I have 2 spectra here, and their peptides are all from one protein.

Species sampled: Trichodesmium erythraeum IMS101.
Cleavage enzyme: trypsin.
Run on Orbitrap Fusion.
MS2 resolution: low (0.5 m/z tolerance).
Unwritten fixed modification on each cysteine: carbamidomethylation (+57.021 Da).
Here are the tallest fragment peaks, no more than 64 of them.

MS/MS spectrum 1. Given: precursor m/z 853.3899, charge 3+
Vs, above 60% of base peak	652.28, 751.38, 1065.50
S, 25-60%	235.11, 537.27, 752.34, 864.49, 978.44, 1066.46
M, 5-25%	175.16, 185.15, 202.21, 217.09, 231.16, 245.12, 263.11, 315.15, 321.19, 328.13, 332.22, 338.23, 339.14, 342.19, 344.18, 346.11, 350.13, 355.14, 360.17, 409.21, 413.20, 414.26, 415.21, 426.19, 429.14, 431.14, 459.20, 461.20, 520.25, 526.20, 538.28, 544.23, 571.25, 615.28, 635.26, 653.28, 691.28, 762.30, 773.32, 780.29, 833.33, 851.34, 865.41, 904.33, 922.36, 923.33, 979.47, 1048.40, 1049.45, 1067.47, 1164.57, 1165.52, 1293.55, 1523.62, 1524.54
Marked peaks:
175.16: y1
235.11: a2
245.12: b2-18
263.11: b2
321.19: y2-17
338.23: y2
350.13: b3
355.14: b6^2
409.21: y3
426.19: b8^2
461.20: b4-18
520.25: y4-17
537.27: y4
538.28: y4 iso1
635.26: y5-17
652.28: y5
653.28: y5 iso1
691.28: b6-18
751.38: y6
752.34: y6 iso1
762.30: y13^2 or b7-18
780.29: b7
833.33: b8-18
851.34: b8
864.49: y7
865.41: y7 iso1
904.33: b9-18 or b17^2
922.36: b9
923.33: b9 iso1
978.44: y8
979.47: y8 iso1
1048.40: y9-17
1049.45: y9-17 iso1
1065.50: y9
1066.46: y9 iso1
1164.57: y10
1165.52: y10 iso1
1293.55: y11
1523.62: y13
Leading candidate: DFSEETAAAIDDEVSNLVDQAYR
Match probability: 99%
Close rivals: none

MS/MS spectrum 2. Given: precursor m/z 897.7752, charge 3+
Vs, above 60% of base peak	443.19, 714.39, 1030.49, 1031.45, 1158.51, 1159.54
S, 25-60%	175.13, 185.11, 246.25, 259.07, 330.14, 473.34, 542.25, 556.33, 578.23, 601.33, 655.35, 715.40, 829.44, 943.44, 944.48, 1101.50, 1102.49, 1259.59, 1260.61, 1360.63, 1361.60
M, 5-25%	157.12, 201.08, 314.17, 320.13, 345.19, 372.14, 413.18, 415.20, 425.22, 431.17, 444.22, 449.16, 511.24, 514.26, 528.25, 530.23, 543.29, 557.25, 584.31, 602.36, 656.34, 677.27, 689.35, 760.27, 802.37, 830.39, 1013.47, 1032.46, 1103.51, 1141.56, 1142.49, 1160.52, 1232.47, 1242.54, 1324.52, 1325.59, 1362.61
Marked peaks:
157.12: a2 or y1-18
175.13: y1
185.11: b2
246.25: y2
314.17: b3
345.19: y3
415.20: a4 or y7^2
425.22: b4-18
443.19: b4
444.22: b4 iso1
473.34: y4
528.25: a5
556.33: b5
557.25: b5 iso1
584.31: y5-17
601.33: y5
602.36: y5 iso1
655.35: b6
656.34: b6 iso1
714.39: y6
715.40: y6 iso1
802.37: b7
829.44: y7
830.39: y7 iso1
943.44: y8
944.48: y8 iso1
1013.47: y9-17
1030.49: y9
1031.45: y9 iso1
1101.50: y10
1102.49: y10 iso1
1141.56: y11-17
1142.49: y11-17 iso1
1158.51: y11
1159.54: y11 iso1
1232.47: b11
1242.54: y12-17
1259.59: y12
1260.61: y12 iso1
1360.63: y13
1361.60: y13 iso1
Leading candidate: LAEEIVFGDEEVTTGASNDLQQVAR
Match probability: 99%
Close rivals: none

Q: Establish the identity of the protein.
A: ATP-dependent zinc metalloprotease FtsH (ftsH, Q10Y67).

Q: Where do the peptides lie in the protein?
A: LAEEIVFGDEEVTTGASNDLQQVAR (483-507), DFSEETAAAIDDEVSNLVDQAYR (545-567).

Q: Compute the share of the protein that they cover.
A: A total of 48 of 613 residues (8%).